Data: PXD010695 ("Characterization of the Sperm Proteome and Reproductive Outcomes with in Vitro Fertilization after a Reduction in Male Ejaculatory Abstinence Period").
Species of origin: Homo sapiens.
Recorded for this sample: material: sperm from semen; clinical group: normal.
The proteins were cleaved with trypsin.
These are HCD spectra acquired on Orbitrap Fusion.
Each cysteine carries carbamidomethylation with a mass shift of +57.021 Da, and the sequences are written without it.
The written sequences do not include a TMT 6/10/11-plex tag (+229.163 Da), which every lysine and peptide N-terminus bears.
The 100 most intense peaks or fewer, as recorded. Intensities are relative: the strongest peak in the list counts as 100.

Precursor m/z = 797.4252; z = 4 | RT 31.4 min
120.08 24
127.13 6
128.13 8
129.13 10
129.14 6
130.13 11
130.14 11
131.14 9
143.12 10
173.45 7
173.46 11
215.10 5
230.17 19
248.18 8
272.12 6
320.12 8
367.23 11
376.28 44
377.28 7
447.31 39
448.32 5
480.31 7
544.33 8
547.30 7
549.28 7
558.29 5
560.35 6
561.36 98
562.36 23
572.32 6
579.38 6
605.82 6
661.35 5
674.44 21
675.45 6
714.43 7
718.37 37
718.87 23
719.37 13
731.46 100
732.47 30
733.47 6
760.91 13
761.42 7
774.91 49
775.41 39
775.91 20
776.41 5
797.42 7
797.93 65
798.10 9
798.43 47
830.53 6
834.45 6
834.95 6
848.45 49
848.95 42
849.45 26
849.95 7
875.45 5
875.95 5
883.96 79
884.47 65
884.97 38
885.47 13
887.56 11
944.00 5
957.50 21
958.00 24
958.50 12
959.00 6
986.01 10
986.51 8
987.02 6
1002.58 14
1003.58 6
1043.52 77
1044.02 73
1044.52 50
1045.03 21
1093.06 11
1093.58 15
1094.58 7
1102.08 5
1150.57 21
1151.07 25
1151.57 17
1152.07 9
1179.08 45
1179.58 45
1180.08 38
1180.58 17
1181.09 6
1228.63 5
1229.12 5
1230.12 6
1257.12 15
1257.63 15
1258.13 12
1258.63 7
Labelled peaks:
m/z 376.28: y1
m/z 447.31: y2
m/z 561.36: y3
m/z 674.44: y4
m/z 731.46: y5
m/z 830.53: y6
m/z 887.56: y7
m/z 1002.58: y8
m/z 367.23: b1
m/z 480.31: b2
m/z 579.38: b3
m/z 547.30: b8++
m/z 661.35: b10++
m/z 718.37: b11++
m/z 774.91: b12++
m/z 848.45: b13++
m/z 883.96: b14++
m/z 957.50: b15++
m/z 986.01: b16++
m/z 1043.52: b17++
m/z 1093.06: b18++
m/z 1150.57: b19++
m/z 1179.08: b20++
m/z 1228.63: b21++
m/z 1257.12: b22++
m/z 544.33: y3-NH3
m/z 714.43: y5-NH3
m/z 875.45: b14-NH3++
m/z 797.42: precursor++++
m/z 215.10: int(DV)
m/z 272.12: int(GDV)
m/z 320.12: int(FGD)
m/z 120.08: Imm-F
m/z 230.17: cleaved tag
m/z 127.13: reporter
m/z 128.13: reporter
m/z 129.13: reporter
m/z 129.14: reporter
m/z 130.13: reporter
m/z 130.14: reporter
m/z 131.14: reporter
m/z 377.28: y1 isotope
m/z 448.32: y2 isotope
m/z 562.36: y3 isotope
m/z 675.45: y4 isotope
m/z 718.87: b11++ isotope
m/z 719.37: b11++ 2nd isotope
m/z 732.47: y5 isotope
m/z 733.47: y5 2nd isotope
m/z 775.41: b12++ isotope
m/z 775.91: b12++ 2nd isotope
m/z 776.41: b12++ 3rd isotope
m/z 848.95: b13++ isotope
m/z 849.45: b13++ 2nd isotope
m/z 849.95: b13++ 3rd isotope
m/z 875.95: b14-NH3++ isotope
m/z 884.47: b14++ isotope
m/z 884.97: b14++ 2nd isotope
m/z 885.47: b14++ 3rd isotope
m/z 958.00: b15++ isotope
m/z 958.50: b15++ 2nd isotope
m/z 959.00: b15++ 3rd isotope
m/z 986.51: b16++ isotope
m/z 987.02: b16++ 2nd isotope
m/z 1003.58: y8 isotope
m/z 1044.02: b17++ isotope
m/z 1044.52: b17++ 2nd isotope
m/z 1045.03: b17++ 3rd isotope
m/z 1151.07: b19++ isotope
m/z 1151.57: b19++ 2nd isotope
m/z 1152.07: b19++ 3rd isotope
m/z 1179.58: b20++ isotope
m/z 1180.08: b20++ 2nd isotope
m/z 1180.58: b20++ 3rd isotope
m/z 1257.63: b22++ isotope
m/z 1258.13: b22++ 2nd isotope
m/z 1258.63: b22++ 3rd isotope
Leading candidate: HLVGGERDPMNLFAFGDVDGVGINAK
Confidence in the match: high
Formula: C136[13C]8H226N36[15N]2O41S; Calculated mass: 3185.6697 Da; Protein: NHL repeat-containing protein 2 (NHLRC2, Q8NBF2); Location: 448-473; Species: Homo sapiens; Observed mass: 3185.672 Da; Order not fixed by the main ion series: G4-D8, P9-M10